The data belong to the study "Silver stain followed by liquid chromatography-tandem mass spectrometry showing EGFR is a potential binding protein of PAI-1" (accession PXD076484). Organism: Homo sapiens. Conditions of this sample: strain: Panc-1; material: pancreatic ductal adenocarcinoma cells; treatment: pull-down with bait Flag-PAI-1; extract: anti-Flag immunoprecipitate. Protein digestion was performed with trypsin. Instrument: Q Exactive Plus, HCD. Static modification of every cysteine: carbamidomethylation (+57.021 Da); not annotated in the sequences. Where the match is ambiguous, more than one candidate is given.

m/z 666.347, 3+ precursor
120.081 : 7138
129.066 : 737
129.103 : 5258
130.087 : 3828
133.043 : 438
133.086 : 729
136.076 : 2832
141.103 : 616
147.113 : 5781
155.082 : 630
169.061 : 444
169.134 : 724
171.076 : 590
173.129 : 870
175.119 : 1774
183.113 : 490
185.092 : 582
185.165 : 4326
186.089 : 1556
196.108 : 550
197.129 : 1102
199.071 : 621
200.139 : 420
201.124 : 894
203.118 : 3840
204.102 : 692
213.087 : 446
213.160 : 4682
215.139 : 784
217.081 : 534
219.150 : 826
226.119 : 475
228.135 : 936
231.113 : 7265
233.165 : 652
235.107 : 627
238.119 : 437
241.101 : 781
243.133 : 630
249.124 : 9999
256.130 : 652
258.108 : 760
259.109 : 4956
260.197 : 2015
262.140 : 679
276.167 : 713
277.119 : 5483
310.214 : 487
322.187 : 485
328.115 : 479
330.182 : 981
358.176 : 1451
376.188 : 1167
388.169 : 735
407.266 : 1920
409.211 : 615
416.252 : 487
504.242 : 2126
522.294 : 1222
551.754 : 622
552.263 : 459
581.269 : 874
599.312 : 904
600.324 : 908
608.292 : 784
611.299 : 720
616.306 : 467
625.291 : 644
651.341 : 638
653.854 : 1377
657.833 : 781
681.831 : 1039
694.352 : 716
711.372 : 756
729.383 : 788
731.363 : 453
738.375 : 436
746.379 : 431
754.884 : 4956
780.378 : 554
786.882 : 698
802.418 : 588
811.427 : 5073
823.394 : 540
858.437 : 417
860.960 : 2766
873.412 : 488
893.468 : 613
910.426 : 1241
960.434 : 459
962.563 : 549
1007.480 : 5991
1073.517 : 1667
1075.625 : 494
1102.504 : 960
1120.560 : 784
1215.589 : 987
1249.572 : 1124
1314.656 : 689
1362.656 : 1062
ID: EFVISDRKELEEDFIK
P(correct): 99%
Other contenders: none close
Theoretical neutral mass: 1996.0153 Da; Share of listed intensity explained: 55%; Backbone bonds with an ion: 12 of 15; Species: Homo sapiens; Stretches of unproven order: E1-F2, R7-E9
Ion assignments:
mz,ion
120.081,imm(F)
129.103,y1-H2O
130.087,y1-NH3
147.113,y1
173.129,internal IS-CO
183.113,internal IS-H2O
185.165,internal VI-CO
201.124,internal IS
213.160,internal VI
215.139,internal EL-CO
243.133,internal EL
249.124,a2
259.109,b2-H2O
260.197,y2
277.119,b2
358.176,b3-H2O
376.188,b3
407.266,y3
522.294,y4
600.324,b10-H2O++
651.341,y5
653.854,y10++
711.372,y11++
738.375,b12++
754.884,y12++
780.378,y6
786.882,b13-H2O++
802.418,y13-H2O++
811.427,y13++
860.960,y14++
893.468,y7